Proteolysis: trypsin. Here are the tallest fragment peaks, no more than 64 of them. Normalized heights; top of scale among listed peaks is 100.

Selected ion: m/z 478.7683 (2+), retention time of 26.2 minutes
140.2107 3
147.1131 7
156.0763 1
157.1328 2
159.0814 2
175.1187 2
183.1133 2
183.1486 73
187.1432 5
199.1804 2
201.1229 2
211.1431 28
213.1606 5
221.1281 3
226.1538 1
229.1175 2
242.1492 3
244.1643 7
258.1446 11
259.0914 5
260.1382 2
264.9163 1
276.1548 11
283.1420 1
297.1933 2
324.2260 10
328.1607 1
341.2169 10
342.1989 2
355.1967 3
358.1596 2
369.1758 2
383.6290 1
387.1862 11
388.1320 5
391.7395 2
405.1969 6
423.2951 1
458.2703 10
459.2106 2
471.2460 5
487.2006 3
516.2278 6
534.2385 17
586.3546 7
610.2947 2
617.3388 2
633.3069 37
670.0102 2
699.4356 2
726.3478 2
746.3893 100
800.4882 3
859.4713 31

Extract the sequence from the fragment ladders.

Precursor (2+) at m/z 478.7683: neutral mass 955.522 Da.

y series, read from the C-terminus, beginning at water plus a proton (19.018):
y1 147.1131: +128.0953 = K
y2 276.1548: +129.0417 = E
y3 405.1969: +129.0421 = E
y4 534.2385: +129.0416 = E
y5 633.3069: +99.0684 = V
y6 746.3893: +113.0824 = L/I
y7 859.4713: +113.0820 = L/I
Subtract the last y ion from the whole peptide (MH+): 97.06 = P

b series read N-terminus first; origin at a proton (1.007):
b2 211.1431: +210.1358 = a mass that would fit L/I + P
b3 324.2260: +113.0829 = L/I
b4 423.2951: +99.0691 = V

The peptide PIIVEEEK is the match, with a theoretical mass of 955.523 Da. Telling L from I takes more than these masses.

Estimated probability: 99%
Annotation: 147.1131 y1, 183.1486 a2, 201.1229 VE-CO internal, 211.1431 b2, 213.1606 IV internal, 229.1175 VE internal, 258.1446 y2-H2O, 259.0914 EE internal, 276.1548 y2, 324.2260 b3, 342.1989 IVE internal, 358.1596 VEE internal, 387.1862 y3-H2O, 388.1320 EEE internal, 405.1969 y3, 423.2951 b4, 471.2460 IVEE internal, 487.2006 VEEE internal, 516.2278 y4-H2O, 534.2385 y4, 633.3069 y5, 746.3893 y6, 859.4713 y7